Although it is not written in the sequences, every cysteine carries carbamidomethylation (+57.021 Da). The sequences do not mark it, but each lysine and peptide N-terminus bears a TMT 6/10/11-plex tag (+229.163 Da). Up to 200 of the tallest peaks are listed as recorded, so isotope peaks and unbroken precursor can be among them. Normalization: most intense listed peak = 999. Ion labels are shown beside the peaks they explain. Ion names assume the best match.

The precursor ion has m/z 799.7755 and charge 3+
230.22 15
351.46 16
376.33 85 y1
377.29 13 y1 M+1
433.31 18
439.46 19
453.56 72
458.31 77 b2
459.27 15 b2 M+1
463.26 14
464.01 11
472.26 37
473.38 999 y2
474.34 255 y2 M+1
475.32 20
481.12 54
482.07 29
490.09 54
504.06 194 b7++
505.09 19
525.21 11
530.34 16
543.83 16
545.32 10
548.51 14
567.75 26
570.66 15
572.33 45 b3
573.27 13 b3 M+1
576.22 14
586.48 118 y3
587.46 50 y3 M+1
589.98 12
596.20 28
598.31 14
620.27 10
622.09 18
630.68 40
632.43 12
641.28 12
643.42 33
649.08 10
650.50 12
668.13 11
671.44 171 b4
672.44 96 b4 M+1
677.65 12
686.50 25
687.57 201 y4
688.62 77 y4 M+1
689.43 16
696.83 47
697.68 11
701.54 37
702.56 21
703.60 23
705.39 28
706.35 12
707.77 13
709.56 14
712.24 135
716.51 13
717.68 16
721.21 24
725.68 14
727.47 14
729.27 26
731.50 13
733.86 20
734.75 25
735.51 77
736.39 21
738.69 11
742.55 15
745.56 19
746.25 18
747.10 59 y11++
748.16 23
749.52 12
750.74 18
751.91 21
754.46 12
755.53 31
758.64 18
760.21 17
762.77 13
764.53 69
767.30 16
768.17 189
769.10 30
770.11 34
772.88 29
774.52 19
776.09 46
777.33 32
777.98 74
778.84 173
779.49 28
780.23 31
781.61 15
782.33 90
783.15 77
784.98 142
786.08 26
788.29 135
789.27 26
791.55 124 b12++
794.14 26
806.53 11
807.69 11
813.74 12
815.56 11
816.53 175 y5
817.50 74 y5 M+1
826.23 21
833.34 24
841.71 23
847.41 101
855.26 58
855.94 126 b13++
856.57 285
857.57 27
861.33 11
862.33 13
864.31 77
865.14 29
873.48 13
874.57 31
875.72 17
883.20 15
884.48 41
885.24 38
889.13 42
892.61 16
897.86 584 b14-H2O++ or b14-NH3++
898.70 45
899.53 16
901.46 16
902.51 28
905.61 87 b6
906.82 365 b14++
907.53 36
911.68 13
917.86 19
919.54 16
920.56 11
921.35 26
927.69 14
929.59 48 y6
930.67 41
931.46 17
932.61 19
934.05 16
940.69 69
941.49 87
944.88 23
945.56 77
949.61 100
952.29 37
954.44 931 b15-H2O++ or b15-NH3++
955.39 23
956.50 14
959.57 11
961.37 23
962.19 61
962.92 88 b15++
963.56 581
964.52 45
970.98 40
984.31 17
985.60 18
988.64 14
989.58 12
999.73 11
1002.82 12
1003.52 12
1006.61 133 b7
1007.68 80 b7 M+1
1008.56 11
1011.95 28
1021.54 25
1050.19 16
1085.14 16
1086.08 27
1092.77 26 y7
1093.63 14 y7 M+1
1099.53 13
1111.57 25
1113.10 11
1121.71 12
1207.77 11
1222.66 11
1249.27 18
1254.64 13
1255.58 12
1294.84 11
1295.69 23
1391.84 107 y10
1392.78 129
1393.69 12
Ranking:
1) LDNVPHTPSS[Formyl]YIETLPK 0.55
2) LDNVPHTPS[Formyl]SYIETLPK 0.35
Positional isomers that this scan does not fully resolve.
Protein match: Nucleosome assembly protein 1-like 4 (NAP1L4, Q99733)
Organism: Homo sapiens
Neutral mass: 2396.305 Da

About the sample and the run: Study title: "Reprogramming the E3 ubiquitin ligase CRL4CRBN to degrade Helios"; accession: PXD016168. The biological source of the sample is Homo sapiens. Recorded for this sample: run type: fraction series; strain: Jurkat; material: cells; health: T-cell acute lymphoblastic leukemia cell line; time: 4 hours; tmt channels: vehicle (DMSO) x3, ALV1 1 µM, ALV2 1 µM; fraction: 15. Enzyme: trypsin. Instrument = Orbitrap Fusion Lumos; fragmentation = CID. Expect fragment mass errors of up to 0.5 m/z.